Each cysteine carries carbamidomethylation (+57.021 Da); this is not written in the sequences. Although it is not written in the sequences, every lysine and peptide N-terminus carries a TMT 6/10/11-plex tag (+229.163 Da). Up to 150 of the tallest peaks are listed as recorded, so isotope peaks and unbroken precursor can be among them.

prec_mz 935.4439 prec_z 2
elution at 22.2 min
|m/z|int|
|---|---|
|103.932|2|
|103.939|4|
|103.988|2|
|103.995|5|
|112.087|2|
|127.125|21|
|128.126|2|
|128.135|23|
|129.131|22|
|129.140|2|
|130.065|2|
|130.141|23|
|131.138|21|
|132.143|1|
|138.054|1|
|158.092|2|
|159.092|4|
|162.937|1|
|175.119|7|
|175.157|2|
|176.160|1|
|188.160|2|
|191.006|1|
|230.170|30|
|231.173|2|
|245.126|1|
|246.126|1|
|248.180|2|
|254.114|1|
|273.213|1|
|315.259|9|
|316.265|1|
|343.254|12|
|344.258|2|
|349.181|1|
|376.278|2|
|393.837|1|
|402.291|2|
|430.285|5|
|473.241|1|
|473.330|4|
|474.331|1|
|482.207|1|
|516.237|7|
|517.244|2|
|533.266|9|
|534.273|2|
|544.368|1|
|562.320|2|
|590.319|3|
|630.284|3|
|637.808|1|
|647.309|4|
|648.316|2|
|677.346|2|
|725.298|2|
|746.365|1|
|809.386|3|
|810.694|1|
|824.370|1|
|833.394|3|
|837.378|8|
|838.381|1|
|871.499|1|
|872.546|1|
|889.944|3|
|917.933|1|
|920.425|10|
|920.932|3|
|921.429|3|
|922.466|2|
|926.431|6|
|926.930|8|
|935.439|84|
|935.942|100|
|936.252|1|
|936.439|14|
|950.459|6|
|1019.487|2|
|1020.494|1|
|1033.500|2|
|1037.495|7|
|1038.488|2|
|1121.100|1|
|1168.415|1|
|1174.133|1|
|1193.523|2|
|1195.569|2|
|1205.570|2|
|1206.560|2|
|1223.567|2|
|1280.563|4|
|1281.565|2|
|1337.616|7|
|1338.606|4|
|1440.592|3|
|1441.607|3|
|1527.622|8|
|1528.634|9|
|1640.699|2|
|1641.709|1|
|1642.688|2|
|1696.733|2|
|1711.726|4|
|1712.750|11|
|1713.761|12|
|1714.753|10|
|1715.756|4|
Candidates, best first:
1. LSCSCISWNPSSSR, 0.99
Modifications: only the fixed ones | Chemical formula: C74[13C]4H125N22[15N]O26S2 | Theoretical neutral mass: 1868.8712 Da | Cleavages seen: 11 of 13 | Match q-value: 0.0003 | Protein match: SEH1 like nucleoporin (SEH1L, A0A8V0X4F6) | Location: 198-211 | Protein's organism: Gallus gallus | Stretches of unproven order: P10-S11
Annotation: 112.087 immonium R-NH3 | 127.125 reporter ion | 128.126 reporter ion | 128.135 reporter ion | 129.131 reporter ion | 129.140 reporter ion | 130.141 reporter ion | 131.138 reporter ion | 132.143 reporter ion M+1 | 158.092 y(1)-NH3 | 159.092 immonium W | 175.119 y(1) | 230.170 intact tag | 231.173 intact tag M+1 | 245.126 y(2)-NH3 | 315.259 a(1) | 316.265 a(1) M+1 | 343.254 b(1) | 344.258 b(1) M+1 | 349.181 y(3) | 402.291 a(2) | 430.285 b(2) | 516.237 y(5)-NH3 | 517.244 y(5)-NH3 M+1 | 533.266 y(5) | 534.273 y(5) M+1 | 562.320 a(3) | 590.319 b(3) | 630.284 y(6)-NH3 | 647.309 y(6) | 648.316 y(6) M+1 | 677.346 b(4) | 809.386 a(5) | 833.394 y(7) | 837.378 b(5) | 838.381 b(5) M+1 | 920.425 y(8) | 921.429 y(8) M+1 | 922.466 a(6) | 926.431 precursor-H2O++ | 926.930 precursor-NH3++ | 935.439 precursor++ | 935.942 precursor++ M+1 | 936.439 precursor++ M+2 | 950.459 b(6) | 1019.487 b(7)-H2O | 1020.494 b(7)-H2O M+1 | 1033.500 y(9) | 1037.495 b(7) | 1193.523 y(10) | 1195.569 a(8) | 1205.570 b(8)-H2O | 1223.567 b(8) | 1280.563 y(11) | 1281.565 y(11) M+1 | 1337.616 b(9) | 1440.592 y(12) | 1441.607 y(12) M+1 | 1527.622 y(13) | 1528.634 y(13) M+1

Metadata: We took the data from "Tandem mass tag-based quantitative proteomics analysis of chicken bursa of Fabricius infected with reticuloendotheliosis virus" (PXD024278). The sample under study is from Gallus gallus. Sample details: strain: specific-pathogen-free chicken; material: bursa of Fabricius; fraction: 8. Digestion of the proteins employed trypsin. Data were collected with HCD fragmentation on Q Exactive Plus.